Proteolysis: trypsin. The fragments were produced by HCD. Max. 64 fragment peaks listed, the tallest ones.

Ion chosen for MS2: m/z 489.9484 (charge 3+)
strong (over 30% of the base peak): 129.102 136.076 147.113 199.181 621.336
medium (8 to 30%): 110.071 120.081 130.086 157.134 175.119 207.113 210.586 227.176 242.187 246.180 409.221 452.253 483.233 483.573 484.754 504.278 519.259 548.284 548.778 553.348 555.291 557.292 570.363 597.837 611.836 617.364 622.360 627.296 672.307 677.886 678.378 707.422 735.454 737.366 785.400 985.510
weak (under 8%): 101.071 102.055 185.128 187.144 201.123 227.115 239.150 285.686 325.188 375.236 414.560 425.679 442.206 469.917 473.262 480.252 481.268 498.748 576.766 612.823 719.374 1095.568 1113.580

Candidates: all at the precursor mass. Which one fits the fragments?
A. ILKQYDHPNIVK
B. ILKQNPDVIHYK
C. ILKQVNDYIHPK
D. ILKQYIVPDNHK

It is A, ILKQYDHPNIVK. The matched b and y ions number 13 for A, 7 for B, 7 for C and 7 for D.

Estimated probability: 99%
Identified fragments: 147.113 [y1]; 246.180 [y2]; 570.363 [y5]; 285.686 [y5(2+)]; 707.422 [y6]; 985.510 [y8]; 1113.580 [y9]; 557.292 [y9(2+)]; 621.336 [y10(2+)]; 414.560 [y10(3+)]; 677.886 [y11(2+)]; 452.253 [y11(3+)]; 227.176 [b2]; 555.291 [b9(2+)]; 611.836 [b10(2+)]; 129.102 [y1-H2O]; 130.086 [y1-NH3]; 484.754 [y8-NH3(2+)]; 1095.568 [y9-H2O]; 548.284 [y9-H2O(2+)]; 548.778 [y9-NH3(2+)]; 612.823 [y10-NH3(2+)]; 199.181 [a2]; 242.187 [int LK]; 325.188 [int PNI]; 101.071 [immonium Q]; 110.071 [immonium H]; 136.076 [immonium Y]